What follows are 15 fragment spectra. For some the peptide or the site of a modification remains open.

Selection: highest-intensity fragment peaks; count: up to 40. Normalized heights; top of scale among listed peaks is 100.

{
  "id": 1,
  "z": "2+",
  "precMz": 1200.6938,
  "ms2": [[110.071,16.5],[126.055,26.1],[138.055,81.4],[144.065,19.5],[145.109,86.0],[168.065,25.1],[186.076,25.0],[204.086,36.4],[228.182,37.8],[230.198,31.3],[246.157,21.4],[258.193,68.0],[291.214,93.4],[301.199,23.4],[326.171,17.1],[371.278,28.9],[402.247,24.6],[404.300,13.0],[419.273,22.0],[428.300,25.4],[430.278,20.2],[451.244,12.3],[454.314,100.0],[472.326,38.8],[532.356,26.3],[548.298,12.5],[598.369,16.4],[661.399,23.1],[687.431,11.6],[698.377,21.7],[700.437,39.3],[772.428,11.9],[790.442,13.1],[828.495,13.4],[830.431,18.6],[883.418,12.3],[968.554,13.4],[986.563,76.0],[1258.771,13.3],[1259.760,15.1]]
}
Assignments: 291.214 -> y1; 419.273 -> y2; 532.356 -> y3; 661.399 -> y4; 790.442 -> y5; 986.563 -> y7; 1258.771 -> y8; 258.193 -> b1; 371.278 -> b2; 472.326 -> b3; 700.437 -> b5; 828.495 -> b6; 402.247 -> y2-NH3; 772.428 -> y5-H2O; 968.554 -> y7-H2O; 454.314 -> b3-H2O; 230.198 -> a1; 326.171 -> internal-PVE; 598.369 -> internal-K[iTRAQ4plex]PVE; 145.109 -> whole tag
Peptide: [iTRAQ4plex]-LITIN[Deamidated]QQWK[iTRAQ4plex]PVEELQK[iTRAQ4plex] [very high, 98%]

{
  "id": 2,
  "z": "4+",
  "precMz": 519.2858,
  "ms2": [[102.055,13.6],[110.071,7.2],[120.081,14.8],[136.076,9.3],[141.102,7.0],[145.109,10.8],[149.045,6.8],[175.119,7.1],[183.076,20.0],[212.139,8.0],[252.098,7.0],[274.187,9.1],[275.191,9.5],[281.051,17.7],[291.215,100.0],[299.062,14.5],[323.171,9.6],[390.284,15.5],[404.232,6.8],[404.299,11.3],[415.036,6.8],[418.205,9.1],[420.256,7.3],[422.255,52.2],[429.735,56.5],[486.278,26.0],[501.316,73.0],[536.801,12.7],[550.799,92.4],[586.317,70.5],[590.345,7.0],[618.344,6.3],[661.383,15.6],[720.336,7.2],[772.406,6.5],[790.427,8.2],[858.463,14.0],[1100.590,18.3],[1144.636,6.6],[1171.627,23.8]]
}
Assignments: 291.215 -> y1; 422.255 -> y2; 590.345 -> y4; 661.383 -> y5; 790.427 -> y6; 858.463 -> b6; 429.735 -> b6(2+); 486.278 -> b7(2+); 1100.590 -> b8; 550.799 -> b8(2+); 1171.627 -> b9; 586.317 -> b9(2+); 274.187 -> y1-NH3; 102.055 -> imm. E; 145.109 -> whole tag
Peptide: [iTRAQ4plex]-TIRPMDIEAIEAS[Dehydrated]VMK[iTRAQ4plex] [high, 85%]

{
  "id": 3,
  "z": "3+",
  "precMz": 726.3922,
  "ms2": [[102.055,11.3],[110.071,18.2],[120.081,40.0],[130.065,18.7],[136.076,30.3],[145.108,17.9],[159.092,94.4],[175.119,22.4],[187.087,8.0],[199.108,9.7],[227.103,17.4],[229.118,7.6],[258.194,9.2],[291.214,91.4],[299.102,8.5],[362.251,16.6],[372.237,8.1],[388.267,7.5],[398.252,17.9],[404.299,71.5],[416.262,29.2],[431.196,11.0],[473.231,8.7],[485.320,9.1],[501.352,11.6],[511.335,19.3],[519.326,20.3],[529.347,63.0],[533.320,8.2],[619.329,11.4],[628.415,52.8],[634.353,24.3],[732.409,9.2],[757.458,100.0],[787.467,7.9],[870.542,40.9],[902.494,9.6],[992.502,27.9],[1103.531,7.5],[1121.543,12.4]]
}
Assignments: 291.214 -> y1; 404.299 -> y2; 519.326 -> y3; 634.353 -> y4; 992.502 -> y8; 1121.543 -> y9; 416.262 -> b3; 529.347 -> b4; 628.415 -> b5; 757.458 -> b6; 870.542 -> b7; 1103.531 -> y9-H2O; 398.252 -> b3-H2O; 511.335 -> b4-H2O; 388.267 -> a3; 501.352 -> a4; 229.118 -> internal-VE; 102.055 -> imm. E; 159.092 -> imm. W; 145.108 -> whole tag
Peptide: [iTRAQ4plex]-GLTLVELWEGSS[Formyl]VDDIK[iTRAQ4plex] [low, 45%]; alternatively [iTRAQ4plex]-GLTLVELWEGS[Formyl]SVDDIK[iTRAQ4plex] [low, 45%]

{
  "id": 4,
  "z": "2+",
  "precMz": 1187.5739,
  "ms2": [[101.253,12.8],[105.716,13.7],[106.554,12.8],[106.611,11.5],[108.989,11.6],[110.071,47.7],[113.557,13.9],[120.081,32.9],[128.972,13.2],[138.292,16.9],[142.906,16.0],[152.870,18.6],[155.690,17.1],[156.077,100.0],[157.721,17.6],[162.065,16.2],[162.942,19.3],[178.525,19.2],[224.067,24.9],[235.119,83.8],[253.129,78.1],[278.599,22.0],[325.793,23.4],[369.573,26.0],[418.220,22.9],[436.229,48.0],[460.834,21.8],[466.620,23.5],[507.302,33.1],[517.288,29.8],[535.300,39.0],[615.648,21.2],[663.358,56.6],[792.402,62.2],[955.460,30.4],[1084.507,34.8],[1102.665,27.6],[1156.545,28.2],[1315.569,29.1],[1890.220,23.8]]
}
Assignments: 156.077 -> y1; 253.129 -> y2; 436.229 -> b3; 535.300 -> b4; 663.358 -> b5; 792.402 -> b6; 955.460 -> b7; 1084.507 -> b8; 1315.569 -> b10; 235.119 -> y2-H2O; 418.220 -> b3-H2O; 517.288 -> b4-H2O; 507.302 -> a4; 110.071 -> imm. H; 120.081 -> imm. F
Peptide: [iTRAQ4plex]-FGSVQEYEAC[Carbamidomethyl]FGQFILTPH [very high, 99%]

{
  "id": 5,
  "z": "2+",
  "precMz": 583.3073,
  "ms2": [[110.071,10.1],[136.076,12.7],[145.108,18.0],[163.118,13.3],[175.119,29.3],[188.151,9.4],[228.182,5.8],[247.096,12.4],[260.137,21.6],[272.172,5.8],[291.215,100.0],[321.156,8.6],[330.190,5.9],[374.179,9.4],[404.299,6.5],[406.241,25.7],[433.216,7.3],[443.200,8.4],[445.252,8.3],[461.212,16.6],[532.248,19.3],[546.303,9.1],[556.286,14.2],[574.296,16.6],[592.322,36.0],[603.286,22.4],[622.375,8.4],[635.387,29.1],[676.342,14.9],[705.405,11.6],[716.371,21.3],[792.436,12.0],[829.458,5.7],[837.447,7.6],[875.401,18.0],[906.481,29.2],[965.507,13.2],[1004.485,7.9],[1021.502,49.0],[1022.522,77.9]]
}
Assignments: 291.215 -> y1; 406.241 -> y2; 592.322 -> y3; 705.405 -> y4; 792.436 -> y5; 906.481 -> y6; 260.137 -> b1; 374.179 -> b2; 461.212 -> b3; 574.296 -> b4; 875.401 -> b6; 443.200 -> b3-H2O; 556.286 -> b4-H2O; 433.216 -> a3; 546.303 -> a4; 145.108 -> whole tag
Peptide: [iTRAQ4plex]-N[Deamidated]NSLWDK[iTRAQ4plex] [very high, 99%]

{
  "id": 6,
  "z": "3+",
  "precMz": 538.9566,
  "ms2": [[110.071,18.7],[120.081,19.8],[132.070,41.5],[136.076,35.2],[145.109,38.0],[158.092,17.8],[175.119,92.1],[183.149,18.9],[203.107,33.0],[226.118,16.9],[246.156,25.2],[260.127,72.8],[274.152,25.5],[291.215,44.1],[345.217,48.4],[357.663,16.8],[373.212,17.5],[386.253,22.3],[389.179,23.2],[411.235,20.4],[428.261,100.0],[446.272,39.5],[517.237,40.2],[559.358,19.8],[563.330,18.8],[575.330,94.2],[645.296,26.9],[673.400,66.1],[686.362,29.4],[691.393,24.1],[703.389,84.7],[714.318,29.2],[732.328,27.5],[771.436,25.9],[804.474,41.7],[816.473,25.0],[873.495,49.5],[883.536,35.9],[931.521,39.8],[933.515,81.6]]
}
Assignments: 175.119 -> y1; 246.156 -> y2; 446.272 -> y4; 559.358 -> y5; 673.400 -> y6; 883.536 -> y8; 274.152 -> b1; 389.179 -> b2; 517.237 -> b3; 645.296 -> b4; 732.328 -> b5; 158.092 -> y1-NH3; 428.261 -> y4-H2O; 714.318 -> b5-H2O; 145.109 -> whole tag
Peptide: [iTRAQ4plex]-EN[Deamidated]QQSPINIVTAR [very high, 99%]

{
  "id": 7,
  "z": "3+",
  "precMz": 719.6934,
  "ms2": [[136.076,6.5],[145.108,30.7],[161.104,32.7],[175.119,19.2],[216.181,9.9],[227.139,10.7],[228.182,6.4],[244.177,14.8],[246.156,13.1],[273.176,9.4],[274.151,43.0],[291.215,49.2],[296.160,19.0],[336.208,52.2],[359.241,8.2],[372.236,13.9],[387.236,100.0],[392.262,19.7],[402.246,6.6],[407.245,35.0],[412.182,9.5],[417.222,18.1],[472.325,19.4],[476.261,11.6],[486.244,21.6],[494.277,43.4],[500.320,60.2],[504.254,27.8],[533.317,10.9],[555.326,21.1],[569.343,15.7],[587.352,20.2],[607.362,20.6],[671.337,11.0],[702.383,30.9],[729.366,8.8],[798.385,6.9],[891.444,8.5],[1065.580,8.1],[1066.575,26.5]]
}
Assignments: 291.215 -> y1; 533.317 -> y3; 891.444 -> y6; 671.337 -> y11(2+); 417.222 -> b3; 504.254 -> b4; 729.366 -> b6; 402.246 -> y2-NH3; 486.244 -> b4-H2O; 798.385 -> b7-H2O; 476.261 -> a4; 145.108 -> whole tag
Peptide: [iTRAQ4plex]-GSQSPQSPPGAQGN[Deamidated]WNQK[iTRAQ4plex] [moderate, 80%]

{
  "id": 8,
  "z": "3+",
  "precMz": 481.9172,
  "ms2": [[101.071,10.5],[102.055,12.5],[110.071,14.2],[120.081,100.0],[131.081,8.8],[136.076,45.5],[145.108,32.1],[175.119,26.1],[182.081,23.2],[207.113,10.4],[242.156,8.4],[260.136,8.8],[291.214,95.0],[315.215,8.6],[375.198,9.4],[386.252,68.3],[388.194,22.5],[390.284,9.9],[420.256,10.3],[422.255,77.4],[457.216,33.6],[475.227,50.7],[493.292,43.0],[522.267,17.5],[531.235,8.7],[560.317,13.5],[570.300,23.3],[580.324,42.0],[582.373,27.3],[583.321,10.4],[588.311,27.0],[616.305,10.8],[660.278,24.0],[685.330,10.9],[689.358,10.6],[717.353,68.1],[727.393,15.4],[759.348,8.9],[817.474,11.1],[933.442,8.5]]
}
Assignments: 291.214 -> y1; 422.255 -> y2; 493.292 -> y3; 580.324 -> y4; 727.393 -> y5; 260.136 -> b1; 388.194 -> b2; 475.227 -> b3; 588.311 -> b4; 717.353 -> b5; 457.216 -> b3-H2O; 570.300 -> b4-H2O; 933.442 -> b7-H2O; 560.317 -> a4; 689.358 -> a5; 101.071 -> imm. Q; 102.055 -> imm. E; 120.081 -> imm. F; 145.108 -> whole tag
Peptide: [iTRAQ4plex]-N[Deamidated]QSLEFSAMK[iTRAQ4plex] [very high, 99%]

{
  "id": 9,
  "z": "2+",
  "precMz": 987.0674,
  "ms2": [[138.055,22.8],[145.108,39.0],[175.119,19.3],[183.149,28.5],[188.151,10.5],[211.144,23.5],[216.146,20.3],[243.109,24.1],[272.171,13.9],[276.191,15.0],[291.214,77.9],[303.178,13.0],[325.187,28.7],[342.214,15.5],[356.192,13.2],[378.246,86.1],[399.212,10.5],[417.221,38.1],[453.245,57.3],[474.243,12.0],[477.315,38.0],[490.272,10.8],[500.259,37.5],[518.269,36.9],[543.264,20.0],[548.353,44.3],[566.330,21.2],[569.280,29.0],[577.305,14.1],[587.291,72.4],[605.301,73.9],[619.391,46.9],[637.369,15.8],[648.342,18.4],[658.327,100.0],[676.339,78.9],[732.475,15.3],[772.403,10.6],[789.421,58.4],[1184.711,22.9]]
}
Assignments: 291.214 -> y1; 378.246 -> y2; 477.315 -> y3; 548.353 -> y4; 619.391 -> y5; 732.475 -> y6; 1184.711 -> y10; 216.146 -> b1; 303.178 -> b2; 417.221 -> b3; 518.269 -> b4; 605.301 -> b5; 676.339 -> b6; 789.421 -> b7; 399.212 -> b3-H2O; 500.259 -> b4-H2O; 587.291 -> b5-H2O; 658.327 -> b6-H2O; 188.151 -> a1; 490.272 -> a4; 577.305 -> a5; 648.342 -> a6; 183.149 -> internal-LP-CO; 211.144 -> internal-LP; 243.109 -> internal-NQ; 325.187 -> internal-PIN; 356.192 -> internal-INQ; 453.245 -> internal-PINQ; 566.330 -> internal-PINQI; 637.369 -> internal-PINQIA; 145.108 -> whole tag
Peptide: [iTRAQ4plex]-ASNTSALPINQIAAVSK[iTRAQ4plex] [very high, 99%]

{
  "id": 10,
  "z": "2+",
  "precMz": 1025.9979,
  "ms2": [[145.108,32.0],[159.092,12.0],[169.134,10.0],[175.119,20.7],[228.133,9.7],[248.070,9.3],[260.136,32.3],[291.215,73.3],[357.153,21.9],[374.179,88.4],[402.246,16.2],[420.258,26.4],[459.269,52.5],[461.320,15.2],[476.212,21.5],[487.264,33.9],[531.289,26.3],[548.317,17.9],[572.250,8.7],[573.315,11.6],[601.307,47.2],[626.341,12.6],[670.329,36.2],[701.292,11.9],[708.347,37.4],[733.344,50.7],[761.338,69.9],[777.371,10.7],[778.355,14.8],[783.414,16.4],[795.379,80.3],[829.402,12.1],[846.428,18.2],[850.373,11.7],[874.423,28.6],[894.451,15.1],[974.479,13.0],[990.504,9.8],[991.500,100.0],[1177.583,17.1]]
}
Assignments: 291.215 -> y1; 420.258 -> y2; 548.317 -> y3; 708.347 -> y4; 795.379 -> y5; 894.451 -> y6; 991.500 -> y7; 1177.583 -> y8; 260.136 -> b1; 374.179 -> b2; 487.264 -> b3; 601.307 -> b4; 761.338 -> b5; 874.423 -> b6; 402.246 -> y2-H2O; 531.289 -> y3-NH3; 777.371 -> y5-H2O; 778.355 -> y5-NH3; 974.479 -> y7-NH3; 357.153 -> b2-NH3; 459.269 -> a3; 573.315 -> a4; 733.344 -> a5; 846.428 -> a6; 228.133 -> internal-NI; 248.070 -> internal-SC[Carbamidomethyl]; 572.250 -> internal-PVSC[Carbamidomethyl]Q; 701.292 -> internal-PVSC[Carbamidomethyl]QE; 159.092 -> imm. W; 145.108 -> whole tag
Peptide: [iTRAQ4plex]-N[Deamidated]NINC[Carbamidomethyl]LWPVSC[Carbamidomethyl]QEK[iTRAQ4plex] [high, 95%]

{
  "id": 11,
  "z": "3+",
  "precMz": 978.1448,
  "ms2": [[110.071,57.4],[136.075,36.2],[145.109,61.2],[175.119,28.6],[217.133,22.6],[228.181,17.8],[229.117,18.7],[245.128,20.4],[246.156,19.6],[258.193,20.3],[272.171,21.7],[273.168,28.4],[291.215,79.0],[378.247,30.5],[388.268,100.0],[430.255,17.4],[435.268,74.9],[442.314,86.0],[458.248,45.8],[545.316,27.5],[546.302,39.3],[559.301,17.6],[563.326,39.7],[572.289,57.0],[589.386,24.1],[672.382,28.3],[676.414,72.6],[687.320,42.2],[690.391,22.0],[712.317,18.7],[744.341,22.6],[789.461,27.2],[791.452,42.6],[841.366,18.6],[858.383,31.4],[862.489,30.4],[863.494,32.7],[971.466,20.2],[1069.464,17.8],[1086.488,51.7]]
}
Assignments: 291.215 -> y1; 378.247 -> y2; 435.268 -> y3; 563.326 -> y4; 676.414 -> y5; 862.489 -> y6; 273.168 -> b1; 458.248 -> b3; 572.289 -> b4; 687.320 -> b5; 744.341 -> b6; 858.383 -> b7; 971.466 -> b8; 1086.488 -> b9; 545.316 -> y4-H2O; 546.302 -> y4-NH3; 1069.464 -> b9-NH3; 430.255 -> a3; 217.133 -> internal-PF-CO; 229.117 -> internal-LD; 245.128 -> internal-PF; 712.317 -> internal-PFGSHW; 110.071 -> imm. H; 145.109 -> whole tag; 863.494 -> y6+i
Peptide: [iTRAQ4plex]-QGQNN[Deamidated]GNLDLESEPFGSHWLQGSK[iTRAQ4plex] with an M+1 precursor [high, 90%]

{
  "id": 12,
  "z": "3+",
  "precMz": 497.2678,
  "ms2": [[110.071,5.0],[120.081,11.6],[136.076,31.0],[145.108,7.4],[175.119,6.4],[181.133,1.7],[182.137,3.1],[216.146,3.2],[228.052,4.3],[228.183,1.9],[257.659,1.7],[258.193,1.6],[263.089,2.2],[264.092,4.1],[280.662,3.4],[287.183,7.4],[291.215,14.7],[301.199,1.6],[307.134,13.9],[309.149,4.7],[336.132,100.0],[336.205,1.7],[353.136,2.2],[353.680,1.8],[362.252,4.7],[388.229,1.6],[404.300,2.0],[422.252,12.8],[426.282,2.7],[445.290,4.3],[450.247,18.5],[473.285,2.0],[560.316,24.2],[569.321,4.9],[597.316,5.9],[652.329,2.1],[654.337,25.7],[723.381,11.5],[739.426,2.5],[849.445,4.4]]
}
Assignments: 291.215 -> y1; 362.252 -> y2; 445.290 -> y3; 560.316 -> y4; 280.662 -> y4(2+); 723.381 -> y5; 216.146 -> b1; 287.183 -> b2; 450.247 -> b3; 597.316 -> b4; 654.337 -> b5; 353.680 -> y5-NH3(2+); 422.252 -> a3; 569.321 -> a4; 120.081 -> imm. F; 136.076 -> imm. Y; 145.108 -> whole tag
Peptide: [iTRAQ4plex]-AAYFGIYDT[Dehydrated]AK[iTRAQ4plex] [moderate, 80%]; alternatively [iTRAQ4plex]-AAYFGIYD[Dehydrated]TAK[iTRAQ4plex] [very low, 5%]

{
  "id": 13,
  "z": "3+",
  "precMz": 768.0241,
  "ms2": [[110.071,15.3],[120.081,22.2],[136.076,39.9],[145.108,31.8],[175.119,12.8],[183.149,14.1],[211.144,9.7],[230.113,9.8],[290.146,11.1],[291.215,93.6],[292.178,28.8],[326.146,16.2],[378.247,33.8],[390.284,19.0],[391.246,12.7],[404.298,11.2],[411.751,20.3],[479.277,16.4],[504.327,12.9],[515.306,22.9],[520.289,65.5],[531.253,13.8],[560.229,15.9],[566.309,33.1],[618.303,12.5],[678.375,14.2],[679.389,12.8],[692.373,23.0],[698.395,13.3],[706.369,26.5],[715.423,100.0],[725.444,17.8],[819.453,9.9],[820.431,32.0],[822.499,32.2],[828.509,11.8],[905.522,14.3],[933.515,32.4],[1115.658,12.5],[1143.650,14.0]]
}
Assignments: 291.215 -> y1; 479.277 -> y3; 566.309 -> y4; 679.389 -> y5; 531.253 -> b3; 120.081 -> imm. F; 145.108 -> whole tag
Peptide: [iTRAQ4plex]-EEQC[Carbamidomethyl]QDNAELDFISGMK[iTRAQ4plex] [high, 90%]

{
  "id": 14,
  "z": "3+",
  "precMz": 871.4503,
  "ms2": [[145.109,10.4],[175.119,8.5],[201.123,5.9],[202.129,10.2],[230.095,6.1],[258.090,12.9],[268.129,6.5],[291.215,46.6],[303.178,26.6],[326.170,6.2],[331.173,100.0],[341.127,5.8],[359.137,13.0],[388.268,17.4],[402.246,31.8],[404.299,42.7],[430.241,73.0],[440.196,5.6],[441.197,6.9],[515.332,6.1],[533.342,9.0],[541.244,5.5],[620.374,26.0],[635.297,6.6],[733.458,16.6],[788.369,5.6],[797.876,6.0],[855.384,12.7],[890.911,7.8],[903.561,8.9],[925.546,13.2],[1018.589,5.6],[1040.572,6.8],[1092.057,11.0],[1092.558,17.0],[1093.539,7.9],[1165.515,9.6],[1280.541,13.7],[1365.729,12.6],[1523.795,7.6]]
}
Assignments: 291.215 -> y1; 404.299 -> y2; 533.342 -> y3; 620.374 -> y4; 733.458 -> y5; 903.561 -> y7; 1018.589 -> y8; 1365.729 -> y11; 1523.795 -> y13; 1092.057 -> y19(2+); 202.129 -> b1; 331.173 -> b2; 430.241 -> b3; 788.369 -> b6; 515.332 -> y3-H2O; 303.178 -> a2; 402.246 -> a3; 201.123 -> internal-TV; 230.095 -> internal-PC[Carbamidomethyl]-CO; 258.090 -> internal-PC[Carbamidomethyl]; 326.170 -> internal-EVP; 341.127 -> internal-PC[Carbamidomethyl]T-H2O; 359.137 -> internal-PC[Carbamidomethyl]T; 145.109 -> whole tag; 1092.558 -> y19(2+)+i
Peptide: [iTRAQ4plex]-GEVPC[Carbamidomethyl]TVTTASPLDDAVLSELK[iTRAQ4plex] plus a sodium ion in place of a proton (+21.982 Da), site not determined [high, 90%]

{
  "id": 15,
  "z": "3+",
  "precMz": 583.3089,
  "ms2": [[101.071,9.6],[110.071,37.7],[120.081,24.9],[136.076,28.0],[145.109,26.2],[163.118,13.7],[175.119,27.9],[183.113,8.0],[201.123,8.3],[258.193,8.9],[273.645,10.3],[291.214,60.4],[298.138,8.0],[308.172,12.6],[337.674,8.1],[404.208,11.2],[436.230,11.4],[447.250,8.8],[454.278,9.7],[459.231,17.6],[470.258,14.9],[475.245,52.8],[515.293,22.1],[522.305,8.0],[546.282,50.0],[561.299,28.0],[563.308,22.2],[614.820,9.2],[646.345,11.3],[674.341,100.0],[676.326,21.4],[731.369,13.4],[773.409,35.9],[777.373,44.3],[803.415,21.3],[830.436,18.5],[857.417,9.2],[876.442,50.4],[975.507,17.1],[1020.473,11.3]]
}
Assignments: 175.119 -> y1; 561.299 -> y5; 676.326 -> y6; 777.373 -> y7; 876.442 -> y8; 975.507 -> y9; 404.208 -> b3; 475.245 -> b4; 546.282 -> b5; 674.341 -> b6; 773.409 -> b7; 447.250 -> a4; 646.345 -> a6; 183.113 -> internal-VT-H2O; 201.123 -> internal-VT; 101.071 -> imm. Q; 145.109 -> whole tag
Peptide: [iTRAQ4plex]-AMGAAQVVVTDLS[Formyl]ASR [low, 45%]; alternatively [iTRAQ4plex]-AMGAAQVVVTDLSAS[Formyl]R [low, 45%]

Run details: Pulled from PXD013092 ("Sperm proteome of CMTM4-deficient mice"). Species sampled: Mus musculus. Sample conditions: material: sperm; itraq mix: Cmtm4 knockout and wild type. The protease used was trypsin. The data come from Q Exactive.